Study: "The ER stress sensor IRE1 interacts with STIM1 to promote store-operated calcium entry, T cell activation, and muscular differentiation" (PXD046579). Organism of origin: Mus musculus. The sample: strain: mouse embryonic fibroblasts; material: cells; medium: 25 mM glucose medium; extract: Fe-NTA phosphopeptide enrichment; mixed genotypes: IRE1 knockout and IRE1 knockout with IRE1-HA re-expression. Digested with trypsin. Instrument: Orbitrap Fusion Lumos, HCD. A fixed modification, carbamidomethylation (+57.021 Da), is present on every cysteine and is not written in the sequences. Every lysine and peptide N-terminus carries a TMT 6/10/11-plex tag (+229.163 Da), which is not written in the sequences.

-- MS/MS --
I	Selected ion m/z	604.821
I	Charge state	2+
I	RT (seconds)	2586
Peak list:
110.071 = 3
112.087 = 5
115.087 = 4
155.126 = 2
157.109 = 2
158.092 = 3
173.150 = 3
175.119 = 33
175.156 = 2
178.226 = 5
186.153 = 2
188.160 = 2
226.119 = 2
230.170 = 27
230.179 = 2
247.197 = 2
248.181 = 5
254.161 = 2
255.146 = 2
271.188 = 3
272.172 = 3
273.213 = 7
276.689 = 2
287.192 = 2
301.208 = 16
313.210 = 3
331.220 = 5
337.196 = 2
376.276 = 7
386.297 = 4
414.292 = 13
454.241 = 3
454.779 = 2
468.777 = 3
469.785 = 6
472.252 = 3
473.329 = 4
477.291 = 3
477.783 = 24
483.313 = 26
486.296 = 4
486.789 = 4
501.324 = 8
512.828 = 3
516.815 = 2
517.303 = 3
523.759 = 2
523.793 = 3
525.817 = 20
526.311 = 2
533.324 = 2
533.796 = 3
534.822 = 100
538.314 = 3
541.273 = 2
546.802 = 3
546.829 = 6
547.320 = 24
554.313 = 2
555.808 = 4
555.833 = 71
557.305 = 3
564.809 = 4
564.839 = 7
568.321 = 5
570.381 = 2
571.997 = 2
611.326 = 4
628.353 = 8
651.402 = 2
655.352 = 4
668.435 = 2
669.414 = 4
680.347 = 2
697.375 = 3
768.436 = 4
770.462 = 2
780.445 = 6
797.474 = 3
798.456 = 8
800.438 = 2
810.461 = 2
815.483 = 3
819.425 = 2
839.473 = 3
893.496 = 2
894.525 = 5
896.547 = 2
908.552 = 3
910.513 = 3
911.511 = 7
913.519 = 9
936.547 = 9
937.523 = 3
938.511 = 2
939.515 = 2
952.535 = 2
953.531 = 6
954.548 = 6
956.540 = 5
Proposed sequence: ALS[Phospho]PAERR
Confidence: 99%
PTMs: phosphorylation on S3
Calculated monoisotopic mass: 1207.6277 Da
Intensity explained: 38%
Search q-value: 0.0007
From protein: Protein scribble homolog (Scrib, Q80U72)
Protein positions: 1494-1501
Species: Mus musculus
Residues the ladder does not order: P4-E6
Ion assignments:
175.119 → y1 +R
331.220 → y2 +R
628.353 → y5 +PAE
301.208 → b1 +A
414.292 → b2 +L
157.109 → y1-H2O
158.092 → y1-NH3
313.210 → y2-H2O
611.326 → y5-NH3
697.375 → y6-H3PO4
810.461 → y7-H3PO4
483.313 → b3-H3PO4
651.402 → b5-H3PO4
780.445 → b6-H3PO4
936.547 → b7-H3PO4
468.777 → b7-H3PO4++
273.213 → a1
386.297 → a2
555.833 → parent-H3PO4++
454.241 → internal-PAER
112.087 → R-NH3 immonium
230.170 → intact tag